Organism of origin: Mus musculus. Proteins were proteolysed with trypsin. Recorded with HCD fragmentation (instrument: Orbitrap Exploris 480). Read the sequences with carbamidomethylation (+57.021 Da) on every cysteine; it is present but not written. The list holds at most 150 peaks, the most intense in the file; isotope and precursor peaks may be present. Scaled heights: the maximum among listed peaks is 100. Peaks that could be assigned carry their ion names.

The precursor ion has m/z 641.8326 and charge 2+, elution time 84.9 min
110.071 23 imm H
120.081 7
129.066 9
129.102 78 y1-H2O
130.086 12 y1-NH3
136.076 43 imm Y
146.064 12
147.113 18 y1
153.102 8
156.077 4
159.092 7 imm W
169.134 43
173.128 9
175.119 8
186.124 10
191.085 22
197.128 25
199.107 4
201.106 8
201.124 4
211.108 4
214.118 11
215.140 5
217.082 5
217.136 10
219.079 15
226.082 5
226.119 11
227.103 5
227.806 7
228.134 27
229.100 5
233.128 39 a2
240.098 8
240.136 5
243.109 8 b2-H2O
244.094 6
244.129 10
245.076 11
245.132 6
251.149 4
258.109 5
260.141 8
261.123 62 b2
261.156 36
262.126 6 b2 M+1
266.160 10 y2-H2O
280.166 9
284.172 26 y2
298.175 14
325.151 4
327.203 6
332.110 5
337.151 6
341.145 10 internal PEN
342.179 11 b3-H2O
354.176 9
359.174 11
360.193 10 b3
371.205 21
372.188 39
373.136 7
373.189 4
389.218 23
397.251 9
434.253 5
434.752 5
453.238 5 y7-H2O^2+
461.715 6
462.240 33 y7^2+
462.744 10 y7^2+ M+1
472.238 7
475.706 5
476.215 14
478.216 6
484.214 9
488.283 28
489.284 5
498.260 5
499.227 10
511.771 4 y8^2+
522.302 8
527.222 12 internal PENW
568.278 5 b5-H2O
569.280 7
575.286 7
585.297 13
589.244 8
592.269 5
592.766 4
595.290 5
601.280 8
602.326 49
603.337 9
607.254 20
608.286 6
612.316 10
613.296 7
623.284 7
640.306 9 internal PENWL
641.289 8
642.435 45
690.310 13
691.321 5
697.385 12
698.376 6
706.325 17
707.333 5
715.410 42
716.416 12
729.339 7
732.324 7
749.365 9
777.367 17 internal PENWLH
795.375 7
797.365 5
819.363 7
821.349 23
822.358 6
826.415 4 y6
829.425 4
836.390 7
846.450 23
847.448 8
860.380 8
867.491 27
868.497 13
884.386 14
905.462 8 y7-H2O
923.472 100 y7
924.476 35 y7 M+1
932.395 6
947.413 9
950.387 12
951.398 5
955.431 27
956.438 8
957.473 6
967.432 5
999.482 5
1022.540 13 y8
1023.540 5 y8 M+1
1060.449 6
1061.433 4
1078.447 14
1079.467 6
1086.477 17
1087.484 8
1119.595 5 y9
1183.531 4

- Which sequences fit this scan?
  YPVPENWLHK
Estimated probability: 99%
Apparently also in the isolation window: MSMKEVDEQMLNVQNK, 3+, precursor 641.97. Ions: b2 219.079 | y2 261.156 | b4 478.216 | y4 488.283 | y5 602.326 | b5 607.254 | b6 706.325 | y6 715.410 | b7 821.349 | y7 846.450 | b9 1078.447